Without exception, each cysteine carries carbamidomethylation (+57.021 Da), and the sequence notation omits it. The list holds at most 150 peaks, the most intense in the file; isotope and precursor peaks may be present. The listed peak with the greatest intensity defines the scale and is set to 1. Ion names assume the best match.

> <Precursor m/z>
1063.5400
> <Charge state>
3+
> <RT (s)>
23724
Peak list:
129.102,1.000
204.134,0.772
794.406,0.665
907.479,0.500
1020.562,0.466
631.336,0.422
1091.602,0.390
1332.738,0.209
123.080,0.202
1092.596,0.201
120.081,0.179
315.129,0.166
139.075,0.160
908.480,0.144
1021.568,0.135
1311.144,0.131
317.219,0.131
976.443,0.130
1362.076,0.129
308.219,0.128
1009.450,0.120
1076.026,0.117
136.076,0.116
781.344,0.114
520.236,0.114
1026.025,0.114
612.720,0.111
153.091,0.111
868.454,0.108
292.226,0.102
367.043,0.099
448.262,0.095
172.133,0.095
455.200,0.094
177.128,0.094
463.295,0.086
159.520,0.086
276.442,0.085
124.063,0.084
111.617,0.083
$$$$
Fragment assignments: 120.081 Imm-F, 136.076 Imm-Y, 204.134 y2, 315.129 int. NEA, 317.219 y3, 520.236 int. QEYV, 631.336 y6, 794.406 y7, 907.479 y8, 908.480 y8 isotope, 976.443 b8, 1020.562 y9, 1021.568 y9 isotope, 1076.026 b19-H2O++, 1091.602 y10, 1092.596 y10 isotope, 1332.738 y13
Candidate peptides:
  N[Deamidated]KDQEVNFQEYVTFLGALALIYNEALKG (confidence 0.45)
  NKDQEVN[Deamidated]FQEYVTFLGALALIYNEALKG (confidence 0.25)
  NKDQ[Deamidated]EVNFQEYVTFLGALALIYNEALKG (confidence 0.15)
  another sequence or form (confidence 0.15)
Protein match: Protein S100-A6 (S100A6, P06703)
Species: Homo sapiens
Neutral mass: 3187.598 Da

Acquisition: The material is from Homo sapiens. Sample details: extract: multidrug inhibitor bead kinase enrichment; method: 2 m monolithic silica-C18 column, Q Exactive. The fragmentation method was HCD.